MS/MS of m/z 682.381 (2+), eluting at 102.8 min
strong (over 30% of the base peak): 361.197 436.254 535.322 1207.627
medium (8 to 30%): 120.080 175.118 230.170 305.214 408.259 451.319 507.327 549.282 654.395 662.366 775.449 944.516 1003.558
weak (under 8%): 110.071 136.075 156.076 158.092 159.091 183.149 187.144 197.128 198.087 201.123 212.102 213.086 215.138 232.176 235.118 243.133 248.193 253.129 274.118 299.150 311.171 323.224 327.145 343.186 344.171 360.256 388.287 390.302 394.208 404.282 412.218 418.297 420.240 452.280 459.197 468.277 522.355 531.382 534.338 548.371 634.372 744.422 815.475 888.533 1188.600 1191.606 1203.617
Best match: [TMTpro]-DELLLDWR
Confidence: confident
Mods: a TMTpro tag on the N-terminus
Molecular formula: C56[13C]7H99N13[15N]2O18
Monoisotopic mass: 1362.7468 Da
Cleavages seen: 7 of 7
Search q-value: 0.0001
Organism: Mus musculus
Order taken from the database: none
Explained peaks:
y(1)	175.12
y(2)	361.20
y(6)	815.48
y(7)	944.52
b(1)	420.24
b(2)	549.28
b(3)	662.37
b(4)	775.45
b(5)	888.53
b(6)	1003.56
y(1)-NH3	158.09
y(2)-NH3	344.17
y(3)-NH3	459.20
y(5)-NH3^2	343.19
a(3)	634.37
W immonium	159.09
whole tag	305.21

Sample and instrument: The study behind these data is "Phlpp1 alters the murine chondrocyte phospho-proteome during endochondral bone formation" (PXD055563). The sample material stems from Mus musculus. Sample conditions: material: chondrocytes; extract: total protein (unenriched); fraction: 11. The protein sample was treated with trypsin for digestion. Instrument for these spectra: Orbitrap Fusion Lumos.